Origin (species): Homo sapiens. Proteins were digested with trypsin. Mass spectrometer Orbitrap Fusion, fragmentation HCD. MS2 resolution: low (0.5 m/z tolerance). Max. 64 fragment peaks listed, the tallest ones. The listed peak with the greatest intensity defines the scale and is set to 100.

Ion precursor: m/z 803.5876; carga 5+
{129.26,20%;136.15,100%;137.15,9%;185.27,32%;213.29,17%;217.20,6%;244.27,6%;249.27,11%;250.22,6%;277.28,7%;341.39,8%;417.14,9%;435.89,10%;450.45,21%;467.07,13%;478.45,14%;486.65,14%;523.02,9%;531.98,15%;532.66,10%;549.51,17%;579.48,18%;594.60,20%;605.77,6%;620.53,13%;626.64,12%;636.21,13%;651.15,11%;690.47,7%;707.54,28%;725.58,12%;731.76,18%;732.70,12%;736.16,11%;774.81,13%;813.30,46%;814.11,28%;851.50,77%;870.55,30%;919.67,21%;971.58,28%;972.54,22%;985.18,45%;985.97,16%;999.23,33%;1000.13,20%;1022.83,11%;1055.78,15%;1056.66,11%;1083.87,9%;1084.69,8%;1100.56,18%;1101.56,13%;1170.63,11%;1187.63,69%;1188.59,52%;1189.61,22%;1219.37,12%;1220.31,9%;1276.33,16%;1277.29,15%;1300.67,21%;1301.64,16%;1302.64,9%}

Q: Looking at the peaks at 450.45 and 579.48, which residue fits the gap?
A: The spacing of 129.03 matches glutamate (E), whose residue mass is 129.04.

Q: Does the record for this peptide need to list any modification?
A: Nope.

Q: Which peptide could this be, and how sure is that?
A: VLQHAASNKLFEGENEHLSSMNNYLSETYQEFRK
Match confidence: 0.99

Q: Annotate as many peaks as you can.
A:
y1-H2O	129.26
imm Y	136.15
a2	185.27
b2	213.29
b3	341.39
y6(2+)	435.89
y3	450.45
b4	478.45
y7(2+)	486.65
b10(2+)	531.98
b5	549.51
y4	579.48
y9(2+)	594.60
b11(2+)	605.77
b6	620.53
y10(2+)	651.15
y5 or b7	707.54
b22(3+)	813.30
b23(3+)	851.50
y6	870.55
y7	971.58
y7 M+1	972.54
y24(3+)	985.18
y16(2+)	999.23
y25(3+)	1022.83
y17(2+)	1055.78
y8	1100.56
y8 M+1	1101.56
y9-NH3	1170.63
y9	1187.63
y9 M+1	1188.59
b22(2+)	1219.37
b23(2+)	1276.33
y10	1300.67
y10 M+1	1301.64

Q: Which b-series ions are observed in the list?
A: b2, b3, b4, b5, b6, b10, b11, b22 and b23.

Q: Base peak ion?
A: The peak at m/z 136.15 is the ion imm Y, which here means the immonium ion of tyrosine.

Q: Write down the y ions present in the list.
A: y3, y4, y6, y7, y8, y9, y10, y16, y17, y24 and y25.